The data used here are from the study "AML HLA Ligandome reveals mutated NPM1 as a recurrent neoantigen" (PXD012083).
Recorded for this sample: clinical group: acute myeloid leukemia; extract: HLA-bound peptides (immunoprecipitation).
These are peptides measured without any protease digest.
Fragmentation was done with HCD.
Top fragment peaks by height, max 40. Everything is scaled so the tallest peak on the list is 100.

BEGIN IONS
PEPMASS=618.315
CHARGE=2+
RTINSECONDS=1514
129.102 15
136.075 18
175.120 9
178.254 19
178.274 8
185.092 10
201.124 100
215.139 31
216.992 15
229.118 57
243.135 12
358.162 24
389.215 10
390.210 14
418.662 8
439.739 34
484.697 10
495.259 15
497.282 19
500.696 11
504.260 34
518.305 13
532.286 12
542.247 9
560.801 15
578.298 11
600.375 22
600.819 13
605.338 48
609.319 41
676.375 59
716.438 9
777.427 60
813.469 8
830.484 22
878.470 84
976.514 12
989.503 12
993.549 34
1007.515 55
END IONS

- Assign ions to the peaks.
  175.120 is y1 | 390.210 is y3 | 518.305 is y4 | 605.338 is y5 | 676.375 is y6 | 777.427 is y7 | 389.215 is y7++ | 878.470 is y8 | 439.739 is y8++ | 1007.515 is y9 | 504.260 is y9++ | 560.801 is y10++ | 229.118 is b2 | 358.162 is b3 | 989.503 is y9-H2O | 495.259 is y9-H2O++ | 542.247 is b5-H2O | 201.124 is a2 | 215.139 is internal LE-CO | 243.135 is internal LE

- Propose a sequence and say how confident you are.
  1) DLETTASKTNR	high

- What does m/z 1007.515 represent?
  Assignment for m/z 1007.515: y9, i.e. the last 9 residues (ETTASKTNR), charge 1+.

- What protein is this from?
  ARF GTPase-activating protein GIT2 (GIT2, Q14161), residues 402 to 412.

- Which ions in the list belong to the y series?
  y1, y3, y4, y5, y6, y7, y8, y9 and y10.

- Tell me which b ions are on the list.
  b2 and b3.